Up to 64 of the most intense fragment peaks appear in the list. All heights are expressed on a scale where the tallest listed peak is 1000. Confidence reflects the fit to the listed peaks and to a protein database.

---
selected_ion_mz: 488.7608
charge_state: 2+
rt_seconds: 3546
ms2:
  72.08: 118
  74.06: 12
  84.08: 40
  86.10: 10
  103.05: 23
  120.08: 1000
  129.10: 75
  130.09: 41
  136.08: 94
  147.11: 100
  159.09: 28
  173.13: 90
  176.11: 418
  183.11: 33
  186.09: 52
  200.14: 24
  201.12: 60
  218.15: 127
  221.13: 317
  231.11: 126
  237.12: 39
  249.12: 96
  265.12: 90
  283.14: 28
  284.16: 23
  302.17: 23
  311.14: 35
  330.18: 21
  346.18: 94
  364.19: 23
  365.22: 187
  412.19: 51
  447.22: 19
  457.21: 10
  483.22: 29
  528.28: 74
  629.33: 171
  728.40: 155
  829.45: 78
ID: FTVTYFAK (0.99)
Mods: none; Molecular formula: C49H69N9O12; Calculated monoisotopic mass: 975.5066 Da; Mass error: +0.5 ppm; Cleavages seen: 7 of 7; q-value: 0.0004; Observed mass: 975.507 Da
Fragment matches: imm. F (120.08), a2 (221.13), y3 (365.22), y5 (629.33), y6 (728.40), y2 (218.15), b2-H2O (231.11), imm. V (72.08), y1 (147.11), b2 (249.12), imm. Y (136.08), internal VTY-H2O (346.18), internal TY (265.12), y7 (829.45), y1-H2O (129.10), y4 (528.28), y2-NH3 (201.12), internal TYF (412.19), y1-NH3 (130.09), imm. K-NH3 (84.08), internal TY-CO (237.12), internal YF (311.14), internal TYFA (483.22), internal YF-CO (283.14), y2-H2O (200.14), internal TVT-H2O (284.16), internal TVT (302.17), internal VTY (364.19), b3-H2O (330.18), imm. T (74.06)

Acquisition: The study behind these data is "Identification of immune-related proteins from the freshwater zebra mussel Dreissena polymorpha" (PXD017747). Sample organism: Dreissena polymorpha. The proteins had been digested by trypsin. The instrument used was Q Exactive HF.